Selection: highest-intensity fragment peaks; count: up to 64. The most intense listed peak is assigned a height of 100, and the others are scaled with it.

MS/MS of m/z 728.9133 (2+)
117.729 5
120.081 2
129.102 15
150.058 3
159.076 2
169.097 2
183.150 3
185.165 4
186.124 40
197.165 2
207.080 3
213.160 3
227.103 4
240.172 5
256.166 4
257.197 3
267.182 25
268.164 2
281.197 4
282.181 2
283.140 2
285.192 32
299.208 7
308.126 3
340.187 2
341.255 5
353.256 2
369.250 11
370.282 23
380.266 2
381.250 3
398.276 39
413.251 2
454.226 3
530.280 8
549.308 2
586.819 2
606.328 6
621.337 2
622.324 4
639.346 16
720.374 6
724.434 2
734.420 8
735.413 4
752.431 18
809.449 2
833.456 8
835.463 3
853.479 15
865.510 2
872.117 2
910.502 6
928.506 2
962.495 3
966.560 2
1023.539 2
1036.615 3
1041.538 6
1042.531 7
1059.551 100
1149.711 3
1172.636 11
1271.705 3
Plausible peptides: {"GKVIPELNGKLTGM": 0.50, "GKVLPELNGKLTGM": 0.50}
Observed mass: 1455.812 Da
Marked peaks (top candidate): y1 = 150.058, y2 = 207.080, y3 = 308.126, y5 = 549.308, y6 = 606.328, y7 = 720.374, y8 = 833.456, y9 = 962.495, y10 = 1059.551, y10 2+ = 530.280, y11 = 1172.636, y11 2+ = 586.819, y12 = 1271.705, b2 = 186.124, b3 = 285.192, b4 = 398.276, b10 = 1036.615, y10-H2O = 1041.538, y10-NH3 = 1042.531, b2-NH3 = 169.097, b3-H2O = 267.182, b3-NH3 = 268.164, b4-H2O = 380.266, b4-NH3 = 381.250, a3 = 257.197, a4 = 370.282, int(TG) = 159.076, int(VI-CO) = 185.165, int(VI) = 213.160, int(PE) = 227.103, int(GKL) = 299.208, int(IPE) = 340.187, int(KVI) = 341.255, int(LNGK) = 413.251, int(PELNGK) = 639.346

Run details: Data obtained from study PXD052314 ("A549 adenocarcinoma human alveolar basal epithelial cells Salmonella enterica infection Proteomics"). Species in the dataset: Escherichia coli and Homo sapiens. The sample: strain: A549; material: cells. Keep in mind that nobody digested this sample with a protease before measuring it. Acquired on Orbitrap Exploris 480 with HCD.